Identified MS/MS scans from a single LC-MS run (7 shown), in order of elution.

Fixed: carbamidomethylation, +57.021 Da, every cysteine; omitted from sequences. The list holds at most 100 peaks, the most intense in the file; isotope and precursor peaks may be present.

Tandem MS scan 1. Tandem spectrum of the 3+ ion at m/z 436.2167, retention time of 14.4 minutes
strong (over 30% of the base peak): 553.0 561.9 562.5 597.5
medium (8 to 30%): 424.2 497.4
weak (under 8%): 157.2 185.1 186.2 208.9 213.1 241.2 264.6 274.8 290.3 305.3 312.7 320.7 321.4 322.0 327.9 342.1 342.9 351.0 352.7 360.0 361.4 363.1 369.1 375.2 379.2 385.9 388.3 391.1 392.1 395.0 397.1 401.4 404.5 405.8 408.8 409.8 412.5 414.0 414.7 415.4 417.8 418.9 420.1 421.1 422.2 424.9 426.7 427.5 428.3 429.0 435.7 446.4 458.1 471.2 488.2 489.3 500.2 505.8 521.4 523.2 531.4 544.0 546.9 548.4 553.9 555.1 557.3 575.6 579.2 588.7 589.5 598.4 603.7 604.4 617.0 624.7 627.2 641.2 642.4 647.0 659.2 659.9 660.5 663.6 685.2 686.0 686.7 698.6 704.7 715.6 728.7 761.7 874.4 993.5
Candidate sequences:
  IAECEGVDKGTK [high]
Modified residues: only the fixed ones | Matched intensity: 58%
Peak labels:
y11++	597.5
y10++	561.9
y10-H2O++	553.0
y9++	497.4
b2	185.1
y4-H2O	415.4
a2	157.2
y7++	352.7
y5	548.4
y9-H2O++	488.2

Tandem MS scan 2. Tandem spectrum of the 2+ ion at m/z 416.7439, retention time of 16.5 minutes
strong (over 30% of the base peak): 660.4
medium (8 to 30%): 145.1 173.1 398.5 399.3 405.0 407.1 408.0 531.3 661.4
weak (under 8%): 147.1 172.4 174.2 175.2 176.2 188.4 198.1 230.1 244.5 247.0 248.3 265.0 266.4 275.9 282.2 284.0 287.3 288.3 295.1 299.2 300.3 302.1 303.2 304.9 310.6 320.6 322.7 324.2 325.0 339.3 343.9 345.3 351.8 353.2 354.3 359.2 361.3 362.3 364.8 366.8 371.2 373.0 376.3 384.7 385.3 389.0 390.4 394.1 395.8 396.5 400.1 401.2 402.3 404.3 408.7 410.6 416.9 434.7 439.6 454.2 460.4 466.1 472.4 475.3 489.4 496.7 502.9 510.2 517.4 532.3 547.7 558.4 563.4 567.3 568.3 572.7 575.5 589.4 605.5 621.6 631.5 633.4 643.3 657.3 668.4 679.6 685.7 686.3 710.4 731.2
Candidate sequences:
  TAEAVITK [high]
Modified residues: none | Matched intensity: 53%
Peak labels:
y6	660.4
y6 iso1	661.4
prec-H2O++	408.0
b2	173.1
a2	145.1
y5	531.3
y4	460.4
y3	361.3
b6-H2O	567.3
b3	302.1
b5	472.4
b7	686.3
y3 iso1	362.3

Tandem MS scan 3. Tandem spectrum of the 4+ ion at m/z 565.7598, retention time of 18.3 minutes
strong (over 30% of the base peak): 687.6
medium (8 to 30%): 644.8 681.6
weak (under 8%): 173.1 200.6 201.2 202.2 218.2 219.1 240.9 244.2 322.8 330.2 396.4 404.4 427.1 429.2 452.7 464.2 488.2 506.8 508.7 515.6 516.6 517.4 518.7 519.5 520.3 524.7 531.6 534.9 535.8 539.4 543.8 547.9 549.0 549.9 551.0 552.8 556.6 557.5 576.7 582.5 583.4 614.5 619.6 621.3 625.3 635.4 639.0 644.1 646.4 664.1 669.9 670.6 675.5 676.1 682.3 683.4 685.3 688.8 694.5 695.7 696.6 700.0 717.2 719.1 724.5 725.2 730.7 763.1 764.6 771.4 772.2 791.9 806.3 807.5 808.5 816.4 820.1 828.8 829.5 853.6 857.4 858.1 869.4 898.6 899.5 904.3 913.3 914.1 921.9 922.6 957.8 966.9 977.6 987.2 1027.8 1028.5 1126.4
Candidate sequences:
  AEEGEEPKVEEVKDGDDADAK [fairly high]
Modified residues: none | Matched intensity: 67%
Peak labels:
y19+++	687.6
y19-H2O+++ or b19+++	681.6
y18+++	644.8
y15+++	539.4
y20+++	730.7
y10++	517.4

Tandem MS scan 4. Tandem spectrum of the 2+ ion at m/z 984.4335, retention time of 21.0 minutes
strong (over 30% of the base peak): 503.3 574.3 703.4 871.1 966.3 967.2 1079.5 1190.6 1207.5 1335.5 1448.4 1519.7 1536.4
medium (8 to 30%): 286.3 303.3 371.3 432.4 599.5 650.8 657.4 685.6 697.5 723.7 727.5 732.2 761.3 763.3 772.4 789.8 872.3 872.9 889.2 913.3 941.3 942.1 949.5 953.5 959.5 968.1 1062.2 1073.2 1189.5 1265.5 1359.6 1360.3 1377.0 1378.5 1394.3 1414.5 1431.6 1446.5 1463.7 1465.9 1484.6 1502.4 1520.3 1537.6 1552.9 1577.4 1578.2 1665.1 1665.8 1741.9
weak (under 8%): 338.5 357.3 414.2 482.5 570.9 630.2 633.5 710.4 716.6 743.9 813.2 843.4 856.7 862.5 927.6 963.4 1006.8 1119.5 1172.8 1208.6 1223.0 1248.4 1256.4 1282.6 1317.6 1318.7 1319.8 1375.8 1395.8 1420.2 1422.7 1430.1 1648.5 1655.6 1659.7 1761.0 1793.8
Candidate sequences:
  NLYNQQQSCEEAAEQR [high]
Modified residues: only the fixed ones | Matched intensity: 50%
Peak labels:
y9	1079.5
y14++	871.1
b13	1536.4
y4	503.3
y5	574.3
y11	1335.5
y6	703.4
y10	1207.5
b13-NH3	1519.7
y13	1577.4
y3	432.4
b10	1265.5
b6	761.3
b11	1394.3
y10-H2O	1189.5
b8-NH3	959.5
y2	303.3
y12	1463.7
y12-NH3	1446.5
b7	889.2
b13 iso1	1537.6
y12++	732.2
b14	1665.8
b15	1793.8
y3-H2O	414.2
b14-NH3	1648.5
b10-NH3	1248.4
y15++	927.6
b9-NH3	1119.5
y11-H2O	1317.6
y10 iso1	1208.6

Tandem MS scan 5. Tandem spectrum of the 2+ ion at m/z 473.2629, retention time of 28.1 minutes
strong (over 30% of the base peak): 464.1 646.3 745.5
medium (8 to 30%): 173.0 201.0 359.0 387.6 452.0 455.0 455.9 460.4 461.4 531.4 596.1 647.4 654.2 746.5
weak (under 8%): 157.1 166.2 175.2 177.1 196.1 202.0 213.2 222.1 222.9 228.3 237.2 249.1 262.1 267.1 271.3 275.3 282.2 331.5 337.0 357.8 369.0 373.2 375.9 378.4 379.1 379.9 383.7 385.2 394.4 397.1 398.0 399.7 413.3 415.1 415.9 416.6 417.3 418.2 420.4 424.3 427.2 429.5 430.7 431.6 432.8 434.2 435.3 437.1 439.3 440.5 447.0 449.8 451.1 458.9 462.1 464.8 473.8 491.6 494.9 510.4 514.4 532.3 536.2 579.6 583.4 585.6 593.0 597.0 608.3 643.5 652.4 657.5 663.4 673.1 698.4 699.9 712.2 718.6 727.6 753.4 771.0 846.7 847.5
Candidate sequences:
  VTVDAWVR [high]
Modified residues: none | Matched intensity: 47%
Peak labels:
y6	745.5
prec-H2O++	464.1
y5	646.3
b2	201.0
y6 iso1	746.5
y3	460.4
b6-H2O	654.2
y4	531.4
y5 iso1	647.4
a2	173.0
y1	175.2
b3-H2O	282.2
y4 iso1	532.3

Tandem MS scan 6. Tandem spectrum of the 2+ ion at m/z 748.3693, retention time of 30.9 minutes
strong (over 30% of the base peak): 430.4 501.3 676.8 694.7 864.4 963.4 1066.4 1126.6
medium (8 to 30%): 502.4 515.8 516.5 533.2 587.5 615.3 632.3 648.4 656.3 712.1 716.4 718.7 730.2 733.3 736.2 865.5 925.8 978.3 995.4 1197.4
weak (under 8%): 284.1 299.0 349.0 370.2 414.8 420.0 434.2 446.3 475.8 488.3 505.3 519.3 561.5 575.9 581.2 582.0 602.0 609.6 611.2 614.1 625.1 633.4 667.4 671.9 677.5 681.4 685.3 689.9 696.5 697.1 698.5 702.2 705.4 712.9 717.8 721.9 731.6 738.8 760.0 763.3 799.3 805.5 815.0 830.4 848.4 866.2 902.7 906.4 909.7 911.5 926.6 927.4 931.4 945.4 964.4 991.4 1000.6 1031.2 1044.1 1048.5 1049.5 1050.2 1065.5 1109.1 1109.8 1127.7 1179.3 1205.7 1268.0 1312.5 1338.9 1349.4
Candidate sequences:
  AINAYVTDM(ox)APWK [high]
Modified residues: oxidation on M9 | Matched intensity: 55%
Peak labels:
y8	963.4
y7	864.4
b10	1066.4
y3	430.4
y9	1126.6
y4	501.3
b6	632.3
b7-NH3	716.4
b9	995.4
b5	533.2
b6-NH3	615.3
y5	648.4
b7	733.3
y10	1197.4
b9-NH3	978.3
y11++	656.3
y7 iso1	865.5
y4 iso1	502.4
b5-NH3	516.5
b4	370.2
y8 iso1	964.4
y8-H2O	945.4
a5	505.3
y9 iso1	1127.7
b10-H2O	1048.5
b8-H2O	830.4
y6	763.3
b8	848.4
b6 iso1	633.4

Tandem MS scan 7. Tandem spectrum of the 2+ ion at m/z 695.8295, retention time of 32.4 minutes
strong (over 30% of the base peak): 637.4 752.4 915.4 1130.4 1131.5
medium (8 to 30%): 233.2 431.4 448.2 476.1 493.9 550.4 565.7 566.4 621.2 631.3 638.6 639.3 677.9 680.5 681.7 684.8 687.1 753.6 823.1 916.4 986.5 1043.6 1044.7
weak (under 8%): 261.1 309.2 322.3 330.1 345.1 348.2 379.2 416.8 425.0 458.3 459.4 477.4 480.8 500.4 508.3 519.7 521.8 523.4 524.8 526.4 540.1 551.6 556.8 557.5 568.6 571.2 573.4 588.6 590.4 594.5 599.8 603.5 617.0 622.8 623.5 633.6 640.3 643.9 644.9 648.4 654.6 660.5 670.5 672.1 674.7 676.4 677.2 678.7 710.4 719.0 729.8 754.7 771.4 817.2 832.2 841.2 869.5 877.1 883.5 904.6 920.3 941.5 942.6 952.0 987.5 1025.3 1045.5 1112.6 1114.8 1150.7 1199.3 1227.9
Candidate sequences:
  FISGAYDSPMFR [high]
Modified residues: none | Matched intensity: 50%
Peak labels:
y10	1130.4
y7	915.4
y6	752.4
y10 iso1	1131.5
y5	637.4
y10++	565.7
y9	1043.6
y7 iso1	916.4
y8	986.5
y9 iso1	1044.7
b6	639.3
y4	550.4
prec-H2O++	687.1
a2	233.2
y8++	493.9
a5	448.2
y8 iso1	987.5
b6 iso1	640.3
b3	348.2
b2	261.1
b3-H2O	330.1
y2	322.3

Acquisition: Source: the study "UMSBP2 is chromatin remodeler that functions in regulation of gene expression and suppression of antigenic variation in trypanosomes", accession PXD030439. Sample: Trypanosoma brucei. Recorded for this sample: material: cell lysate; treatment: affinity pull-down with TbUMSBP2 bait; extract: high-salt eluate, SDS-PAGE gel band, tryptic digest. The protease used was trypsin. Instrument: LTQ Orbitrap; fragmentation: CID. The fragment scans are low resolution (about ±0.5 m/z).